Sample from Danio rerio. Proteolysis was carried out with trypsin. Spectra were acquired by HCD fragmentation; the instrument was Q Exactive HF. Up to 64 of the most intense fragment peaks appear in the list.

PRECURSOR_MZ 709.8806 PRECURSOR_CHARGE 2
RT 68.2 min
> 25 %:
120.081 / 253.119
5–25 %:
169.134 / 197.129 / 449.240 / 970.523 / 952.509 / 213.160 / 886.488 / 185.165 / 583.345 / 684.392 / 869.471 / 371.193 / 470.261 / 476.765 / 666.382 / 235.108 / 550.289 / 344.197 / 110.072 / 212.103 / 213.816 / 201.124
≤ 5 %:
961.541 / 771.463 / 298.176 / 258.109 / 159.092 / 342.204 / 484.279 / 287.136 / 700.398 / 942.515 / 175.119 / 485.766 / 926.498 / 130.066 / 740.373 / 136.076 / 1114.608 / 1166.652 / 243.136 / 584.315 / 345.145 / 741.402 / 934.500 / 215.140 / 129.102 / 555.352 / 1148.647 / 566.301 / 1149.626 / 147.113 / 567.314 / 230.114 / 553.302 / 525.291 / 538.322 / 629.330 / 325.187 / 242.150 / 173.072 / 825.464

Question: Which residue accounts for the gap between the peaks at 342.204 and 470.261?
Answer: The distance between the peaks is 128.057, which fits the residue mass of glutamine (Q), 128.059.

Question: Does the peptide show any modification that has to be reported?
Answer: No, there is none to report.

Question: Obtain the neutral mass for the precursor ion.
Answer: By the relation M = (m/z − 1.00728) × 2, M is 1417.747 Da.

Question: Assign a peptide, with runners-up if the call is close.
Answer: VLEQLTGQTPVFS (confident)

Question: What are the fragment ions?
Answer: {"120.081": "immonium F", "253.119": "y2", "169.134": "int(PV-CO)", "197.129": "int(PV)", "449.240": "y4", "970.523": "b9", "952.509": "b9-H2O", "213.160": "b2", "185.165": "a2", "583.345": "b5", "684.392": "b6", "869.471": "b8", "371.193": "int(LEQ)", "470.261": "b4", "666.382": "b6-H2O", "235.108": "y2-H2O", "550.289": "y5", "344.197": "int(PVF)", "212.103": "int(QT-H2O)", "298.176": "int(TPV)", "258.109": "int(EQ)", "342.204": "b3", "484.279": "int(LEQL)", "287.136": "int(TGQ)", "1166.652": "b11", "243.136": "int(LE)", "215.140": "int(LT)", "555.352": "a5", "1149.626": "b11-NH3", "230.114": "int(QT)", "242.150": "int(QL)"}

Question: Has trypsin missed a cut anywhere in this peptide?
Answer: None present.

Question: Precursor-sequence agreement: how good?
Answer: The computed m/z is 709.8799; the error is therefore +1.0 ppm.

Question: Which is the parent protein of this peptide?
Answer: Large ribosomal subunit protein uL5 (rpl11, Q6IQI6), residues 39 to 51.

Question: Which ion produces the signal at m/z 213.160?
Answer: That's b2 at m/z 213.160, in other words the first 2 residues (VL), charge 1+.